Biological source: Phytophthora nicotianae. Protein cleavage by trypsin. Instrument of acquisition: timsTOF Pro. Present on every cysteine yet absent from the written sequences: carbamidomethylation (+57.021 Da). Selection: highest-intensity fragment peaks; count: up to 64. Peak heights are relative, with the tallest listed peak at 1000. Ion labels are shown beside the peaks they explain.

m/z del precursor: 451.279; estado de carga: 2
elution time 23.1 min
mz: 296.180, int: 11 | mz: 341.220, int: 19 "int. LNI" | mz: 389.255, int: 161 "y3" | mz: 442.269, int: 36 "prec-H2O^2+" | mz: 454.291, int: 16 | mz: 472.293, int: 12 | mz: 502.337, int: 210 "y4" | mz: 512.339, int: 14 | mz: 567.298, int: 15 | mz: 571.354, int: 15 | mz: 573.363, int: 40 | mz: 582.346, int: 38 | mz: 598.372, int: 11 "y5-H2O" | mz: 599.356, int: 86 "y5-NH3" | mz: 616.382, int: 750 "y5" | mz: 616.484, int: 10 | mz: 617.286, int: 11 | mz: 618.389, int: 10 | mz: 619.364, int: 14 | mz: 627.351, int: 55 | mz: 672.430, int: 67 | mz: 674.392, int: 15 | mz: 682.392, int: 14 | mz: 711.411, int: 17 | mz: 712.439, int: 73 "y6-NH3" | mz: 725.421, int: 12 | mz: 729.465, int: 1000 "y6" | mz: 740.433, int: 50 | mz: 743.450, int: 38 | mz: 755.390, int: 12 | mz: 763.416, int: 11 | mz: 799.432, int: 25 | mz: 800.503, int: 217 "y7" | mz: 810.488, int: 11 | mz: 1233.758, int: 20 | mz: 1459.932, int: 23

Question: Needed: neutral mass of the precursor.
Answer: 900.543 Da, the result of (m/z minus 1.00728) times 2.

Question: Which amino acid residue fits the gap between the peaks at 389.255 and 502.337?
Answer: The peaks are 113.082 apart, matching leucine or isoleucine (L/I) with residue mass 113.084.

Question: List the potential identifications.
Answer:
  TALNILTR (99%)

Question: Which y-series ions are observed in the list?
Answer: y3, y4, y5, y6 and y7.

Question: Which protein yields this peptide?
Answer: Nicotinate-nucleotide pyrophosphorylase [carboxylating] (L914_15645, W2MNK0), residues 110 to 117 (not unique: other genes encoding it, 1).

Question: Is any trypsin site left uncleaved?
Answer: None were missed.